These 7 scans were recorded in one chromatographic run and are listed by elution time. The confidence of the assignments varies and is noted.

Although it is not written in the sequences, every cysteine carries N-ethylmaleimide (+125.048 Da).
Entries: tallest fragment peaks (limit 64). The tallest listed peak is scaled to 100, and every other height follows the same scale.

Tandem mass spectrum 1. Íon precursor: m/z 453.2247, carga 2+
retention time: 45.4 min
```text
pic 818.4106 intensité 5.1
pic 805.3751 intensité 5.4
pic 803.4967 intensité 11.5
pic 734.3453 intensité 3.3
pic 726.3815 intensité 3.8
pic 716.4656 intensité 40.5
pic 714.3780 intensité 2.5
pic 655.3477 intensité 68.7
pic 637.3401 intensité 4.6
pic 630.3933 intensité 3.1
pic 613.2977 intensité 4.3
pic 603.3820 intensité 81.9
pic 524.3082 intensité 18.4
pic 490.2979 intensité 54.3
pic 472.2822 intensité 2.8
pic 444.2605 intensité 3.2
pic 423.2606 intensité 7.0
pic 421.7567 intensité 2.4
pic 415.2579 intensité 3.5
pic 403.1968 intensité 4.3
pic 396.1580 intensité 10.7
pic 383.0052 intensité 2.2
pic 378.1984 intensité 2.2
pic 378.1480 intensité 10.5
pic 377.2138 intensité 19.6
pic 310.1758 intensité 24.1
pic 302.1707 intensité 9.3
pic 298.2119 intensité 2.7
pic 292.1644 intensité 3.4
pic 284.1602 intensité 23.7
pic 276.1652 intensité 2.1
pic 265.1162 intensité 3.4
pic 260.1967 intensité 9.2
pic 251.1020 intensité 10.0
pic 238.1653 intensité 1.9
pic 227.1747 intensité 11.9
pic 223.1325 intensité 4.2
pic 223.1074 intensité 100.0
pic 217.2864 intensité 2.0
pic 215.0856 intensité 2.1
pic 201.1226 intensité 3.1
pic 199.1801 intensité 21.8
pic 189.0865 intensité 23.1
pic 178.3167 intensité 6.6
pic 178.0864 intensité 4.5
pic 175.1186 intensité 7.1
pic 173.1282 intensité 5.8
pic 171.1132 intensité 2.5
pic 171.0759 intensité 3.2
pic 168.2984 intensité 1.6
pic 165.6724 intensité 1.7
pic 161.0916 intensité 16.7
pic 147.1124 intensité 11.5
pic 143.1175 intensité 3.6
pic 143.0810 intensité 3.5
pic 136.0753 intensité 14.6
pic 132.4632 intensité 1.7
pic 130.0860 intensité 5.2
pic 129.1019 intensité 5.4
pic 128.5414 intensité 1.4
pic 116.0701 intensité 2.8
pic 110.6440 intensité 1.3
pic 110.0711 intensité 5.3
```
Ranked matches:
- SYMTYLK (firm)
Precursor error: -1.8 ppm | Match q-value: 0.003 | Order taken from the database: none
Marked peaks: 147.1124: y_1; 260.1967: y_2; 423.2606: y_3; 524.3082: y_4; 655.3477: y_5; 818.4106: y_6; 251.1020: b_2; 129.1019: y_1-H2O; 130.0860: y_1-NH3; 637.3401: y_5-H2O; 223.1074: a_2; 378.1480: int. YMT-H2O; 396.1580: int. YMT; 136.0753: immonium Y

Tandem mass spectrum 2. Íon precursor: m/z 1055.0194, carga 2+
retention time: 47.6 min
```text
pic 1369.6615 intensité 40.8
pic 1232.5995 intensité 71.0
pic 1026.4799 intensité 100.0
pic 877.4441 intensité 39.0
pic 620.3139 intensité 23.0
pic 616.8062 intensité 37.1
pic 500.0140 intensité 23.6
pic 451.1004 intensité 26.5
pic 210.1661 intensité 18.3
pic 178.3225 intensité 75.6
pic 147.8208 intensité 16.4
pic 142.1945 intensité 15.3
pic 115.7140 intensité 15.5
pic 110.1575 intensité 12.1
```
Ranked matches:
- [+42.0106]-AEPTVTVHPPESPPPGANNR (tentative)
Marked peaks: 1232.5995: y_12; 616.8062: y_12^2+; 1369.6615: y_13; 877.4441: b_8

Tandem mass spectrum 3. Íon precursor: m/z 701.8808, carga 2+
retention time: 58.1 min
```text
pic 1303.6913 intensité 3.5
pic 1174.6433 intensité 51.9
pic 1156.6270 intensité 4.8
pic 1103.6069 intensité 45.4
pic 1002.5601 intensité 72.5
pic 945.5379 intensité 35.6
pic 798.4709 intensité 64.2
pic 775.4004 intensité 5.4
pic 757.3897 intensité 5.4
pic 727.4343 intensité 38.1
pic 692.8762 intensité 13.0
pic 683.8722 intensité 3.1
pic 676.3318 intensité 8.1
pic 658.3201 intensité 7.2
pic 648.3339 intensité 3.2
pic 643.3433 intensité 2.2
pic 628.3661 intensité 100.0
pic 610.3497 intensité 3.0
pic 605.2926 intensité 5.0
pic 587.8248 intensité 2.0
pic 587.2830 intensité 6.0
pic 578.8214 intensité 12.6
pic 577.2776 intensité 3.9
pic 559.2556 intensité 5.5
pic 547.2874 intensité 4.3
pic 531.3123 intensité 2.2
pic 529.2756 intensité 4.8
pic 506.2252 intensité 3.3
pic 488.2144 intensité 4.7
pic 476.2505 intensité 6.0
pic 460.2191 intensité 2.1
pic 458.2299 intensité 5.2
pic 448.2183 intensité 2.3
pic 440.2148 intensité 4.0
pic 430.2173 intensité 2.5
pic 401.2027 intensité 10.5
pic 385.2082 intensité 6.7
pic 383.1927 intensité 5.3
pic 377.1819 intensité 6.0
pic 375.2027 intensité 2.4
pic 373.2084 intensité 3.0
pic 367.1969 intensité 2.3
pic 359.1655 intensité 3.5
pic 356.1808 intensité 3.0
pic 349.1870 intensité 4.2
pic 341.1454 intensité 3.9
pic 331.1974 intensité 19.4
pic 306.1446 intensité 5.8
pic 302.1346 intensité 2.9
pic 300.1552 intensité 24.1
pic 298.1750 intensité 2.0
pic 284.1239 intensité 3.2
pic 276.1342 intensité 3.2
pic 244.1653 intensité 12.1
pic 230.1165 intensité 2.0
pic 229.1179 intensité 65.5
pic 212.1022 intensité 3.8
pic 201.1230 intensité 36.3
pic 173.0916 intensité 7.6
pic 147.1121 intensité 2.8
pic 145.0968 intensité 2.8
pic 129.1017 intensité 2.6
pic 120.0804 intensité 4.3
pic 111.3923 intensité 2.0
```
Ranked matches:
- VEATGFAVPTVSPK (firm)
Precursor error: -2.4 ppm | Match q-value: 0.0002 | Order taken from the database: T10-V11
Marked peaks: 147.1121: y_1; 244.1653: y_2; 331.1974: y_3; 531.3123: y_5; 628.3661: y_6; 727.4343: y_7; 798.4709: y_8; 945.5379: y_9; 1002.5601: y_10; 1103.6069: y_11; 1174.6433: y_12; 587.8248: y_12^2+; 1303.6913: y_13; 229.1179: b_2; 300.1552: b_3; 401.2027: b_4; 605.2926: b_6; 676.3318: b_7; 775.4004: b_8; 129.1017: y_1-H2O; 610.3497: y_6-H2O; 1156.6270: y_12-H2O; 578.8214: y_12-H2O^2+; 643.3433: y_13-H2O^2+; 383.1927: b_4-H2O; 440.2148: b_5-H2O; 587.2830: b_6-H2O; 658.3201: b_7-H2O; 757.3897: b_8-H2O; 201.1230: a_2; 373.2084: a_4; 648.3339: a_7; 692.8762: p-H2O^2+; 145.0968: int. AT-CO; 173.0916: int. AT; 276.1342: int. GFA; 284.1239: int. EAT-H2O; 298.1750: int. VPT; 302.1346: int. EAT; 306.1446: int. TGF; 375.2027: int. GFAV; 377.1819: int. ATGF; 385.2082: int. PTVS; 120.0804: immonium F

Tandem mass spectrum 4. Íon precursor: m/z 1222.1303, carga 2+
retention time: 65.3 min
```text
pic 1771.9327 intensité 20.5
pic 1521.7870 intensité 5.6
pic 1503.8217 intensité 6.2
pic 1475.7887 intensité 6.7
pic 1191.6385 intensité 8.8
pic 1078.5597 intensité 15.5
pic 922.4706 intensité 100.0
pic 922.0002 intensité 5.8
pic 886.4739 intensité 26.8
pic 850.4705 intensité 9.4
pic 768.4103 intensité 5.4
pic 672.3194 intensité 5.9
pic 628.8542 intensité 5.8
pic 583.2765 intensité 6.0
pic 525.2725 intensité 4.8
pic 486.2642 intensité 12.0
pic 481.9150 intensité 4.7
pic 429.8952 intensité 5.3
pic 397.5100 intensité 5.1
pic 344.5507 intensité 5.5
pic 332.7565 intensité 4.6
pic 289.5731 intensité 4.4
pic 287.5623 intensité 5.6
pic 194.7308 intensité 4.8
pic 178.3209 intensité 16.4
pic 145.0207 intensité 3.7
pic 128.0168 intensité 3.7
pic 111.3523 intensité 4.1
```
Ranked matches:
- ALEESAAPGAANGLLGVPGPANPQGGK (good)
Precursor error: -1.7 ppm | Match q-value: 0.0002 | Order taken from the database: A1-A6, P8-A11, N12-L14, G16-V17, P18-N22, P23-K27
Marked peaks: 486.2642: y_5; 922.4706: y_10; 1078.5597: y_12; 1191.6385: y_13; 1475.7887: y_16; 1771.9327: y_20; 886.4739: y_20^2+; 922.0002: y_21^2+; 672.3194: b_7; 1521.7870: b_17; 583.2765: b_6-H2O

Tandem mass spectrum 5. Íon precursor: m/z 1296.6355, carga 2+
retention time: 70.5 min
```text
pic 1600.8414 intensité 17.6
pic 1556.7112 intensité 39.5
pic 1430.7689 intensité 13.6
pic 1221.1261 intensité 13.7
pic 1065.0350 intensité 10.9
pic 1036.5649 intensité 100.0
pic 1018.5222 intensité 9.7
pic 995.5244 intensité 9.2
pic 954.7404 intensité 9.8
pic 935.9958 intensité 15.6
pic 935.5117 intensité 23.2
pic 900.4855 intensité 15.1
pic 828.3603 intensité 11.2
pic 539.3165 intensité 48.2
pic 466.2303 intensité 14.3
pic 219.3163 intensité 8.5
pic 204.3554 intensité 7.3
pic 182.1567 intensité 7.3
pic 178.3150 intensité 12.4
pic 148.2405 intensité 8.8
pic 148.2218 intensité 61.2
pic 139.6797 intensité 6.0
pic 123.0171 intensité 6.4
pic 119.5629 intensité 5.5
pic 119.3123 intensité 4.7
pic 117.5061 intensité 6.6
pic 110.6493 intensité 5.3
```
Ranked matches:
- KPDVVPEVATPPAEAVQAAEESATAD (good)
Precursor error: -1.5 ppm | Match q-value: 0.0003 | Protein: Uncharacterized protein (FGENESH: predicted gene_5.58, A0A0K3CDI3) | Taxon: Rhodotorula toruloides | Order taken from the database: K1-V5, P6-A9, P11-E14, A15-V16, Q17-A18, S22-D26
Marked peaks: 1556.7112: y_16; 539.3165: b_5; 935.5117: b_9; 1036.5649: b_10; 1430.7689: b_14; 1600.8414: b_16; 900.4855: b_18^2+; 935.9958: b_19^2+; 1065.0350: b_21^2+; 1221.1261: b_25-H2O^2+; 466.2303: int. PPAEA

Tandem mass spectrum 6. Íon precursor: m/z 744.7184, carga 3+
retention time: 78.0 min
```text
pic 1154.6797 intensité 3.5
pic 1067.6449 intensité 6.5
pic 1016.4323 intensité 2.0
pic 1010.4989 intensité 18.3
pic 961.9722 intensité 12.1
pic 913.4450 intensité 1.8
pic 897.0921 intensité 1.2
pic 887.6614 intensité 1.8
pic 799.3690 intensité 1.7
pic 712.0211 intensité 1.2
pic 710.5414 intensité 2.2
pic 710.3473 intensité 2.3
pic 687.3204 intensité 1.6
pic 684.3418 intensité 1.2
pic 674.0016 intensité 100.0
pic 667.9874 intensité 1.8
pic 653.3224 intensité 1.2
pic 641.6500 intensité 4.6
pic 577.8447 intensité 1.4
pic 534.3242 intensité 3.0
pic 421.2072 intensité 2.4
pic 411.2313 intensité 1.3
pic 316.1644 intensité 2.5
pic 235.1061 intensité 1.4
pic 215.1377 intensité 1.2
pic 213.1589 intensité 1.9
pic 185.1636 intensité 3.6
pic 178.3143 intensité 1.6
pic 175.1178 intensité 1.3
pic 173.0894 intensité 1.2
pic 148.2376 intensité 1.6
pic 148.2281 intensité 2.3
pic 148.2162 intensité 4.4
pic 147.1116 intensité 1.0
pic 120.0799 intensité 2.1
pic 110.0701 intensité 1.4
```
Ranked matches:
- IVPPEGWRPTFAIDTETFR (good)
Precursor error: -1.8 ppm | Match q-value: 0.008 | Order taken from the database: I1-V2, E5-D14, T15-F18
Marked peaks: 175.1178: y_1; 653.3224: y_5; 913.4450: y_15^2+; 961.9722: y_16^2+; 641.6500: y_16^3+; 1010.4989: y_17^2+; 674.0016: y_17^3+; 213.1589: b_2; 185.1636: a_2; 120.0799: immonium F

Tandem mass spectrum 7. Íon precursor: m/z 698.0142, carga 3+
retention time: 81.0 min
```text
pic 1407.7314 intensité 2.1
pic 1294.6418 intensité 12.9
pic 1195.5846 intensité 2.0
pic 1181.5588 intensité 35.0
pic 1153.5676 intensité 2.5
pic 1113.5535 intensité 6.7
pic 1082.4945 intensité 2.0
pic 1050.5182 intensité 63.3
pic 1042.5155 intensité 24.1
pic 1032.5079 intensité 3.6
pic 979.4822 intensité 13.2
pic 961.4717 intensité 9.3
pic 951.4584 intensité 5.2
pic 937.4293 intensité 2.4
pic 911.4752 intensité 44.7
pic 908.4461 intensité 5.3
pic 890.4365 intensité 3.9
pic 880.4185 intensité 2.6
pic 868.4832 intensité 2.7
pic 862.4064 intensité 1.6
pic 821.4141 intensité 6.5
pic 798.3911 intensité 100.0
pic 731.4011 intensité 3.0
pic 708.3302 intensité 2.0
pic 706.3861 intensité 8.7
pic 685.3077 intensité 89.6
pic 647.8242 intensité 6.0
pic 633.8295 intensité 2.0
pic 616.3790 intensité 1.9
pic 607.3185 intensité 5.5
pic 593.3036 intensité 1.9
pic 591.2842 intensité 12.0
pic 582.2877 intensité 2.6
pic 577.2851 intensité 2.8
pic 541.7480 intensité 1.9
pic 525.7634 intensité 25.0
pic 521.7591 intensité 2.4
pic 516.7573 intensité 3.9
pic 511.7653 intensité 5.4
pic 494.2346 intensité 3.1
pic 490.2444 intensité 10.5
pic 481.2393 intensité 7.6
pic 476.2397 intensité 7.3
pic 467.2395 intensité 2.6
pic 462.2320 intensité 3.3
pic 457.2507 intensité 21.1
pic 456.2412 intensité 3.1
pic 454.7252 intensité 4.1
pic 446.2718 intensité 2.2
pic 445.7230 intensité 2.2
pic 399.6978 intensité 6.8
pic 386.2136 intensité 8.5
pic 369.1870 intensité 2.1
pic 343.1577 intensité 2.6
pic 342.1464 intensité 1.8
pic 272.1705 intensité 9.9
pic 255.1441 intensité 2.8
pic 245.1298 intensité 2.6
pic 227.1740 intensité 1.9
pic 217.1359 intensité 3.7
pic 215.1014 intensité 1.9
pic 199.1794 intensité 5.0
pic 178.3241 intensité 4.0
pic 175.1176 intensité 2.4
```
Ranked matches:
- LDHQLVDSAAMLICANPR (firm)
Precursor error: -1.6 ppm | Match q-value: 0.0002 | Order taken from the database: L1-Q4
Marked peaks: 175.1176: y_1; 272.1705: y_2; 386.2136: y_3; 457.2507: y_4; 685.3077: y_5; 343.1577: y_5^2+; 798.3911: y_6; 399.6978: y_6^2+; 911.4752: y_7; 456.2412: y_7^2+; 1042.5155: y_8; 521.7591: y_8^2+; 1113.5535: y_9; 494.2346: b_4; 607.3185: b_5; 706.3861: b_6; 821.4141: b_7; 908.4461: b_8; 454.7252: b_8^2+; 979.4822: b_9; 490.2444: b_9^2+; 1050.5182: b_10; 525.7634: b_10^2+; 1181.5588: b_11; 591.2842: b_11^2+; 1294.6418: b_12; 647.8242: b_12^2+; 1407.7314: b_13; 255.1441: y_2-NH3; 369.1870: y_3-NH3; 890.4365: b_8-H2O; 445.7230: b_8-H2O^2+; 961.4717: b_9-H2O; 481.2393: b_9-H2O^2+; 1032.5079: b_10-H2O; 516.7573: b_10-H2O^2+; 1153.5676: a_11; 199.1794: int. LI-CO; 215.1014: int. VD; 217.1359: int. ML-CO; 227.1740: int. LI; 245.1298: int. ML; 342.1464: int. IC

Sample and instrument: The study's record names Yarrowia lipolytica and Rhodotorula toruloides. Experimental condition: strain: IFO0880; material: cells; method: label-free data-dependent acquisition, Orbitrap Fusion Lumos. Enzyme: trypsin. Spectra were acquired by HCD fragmentation.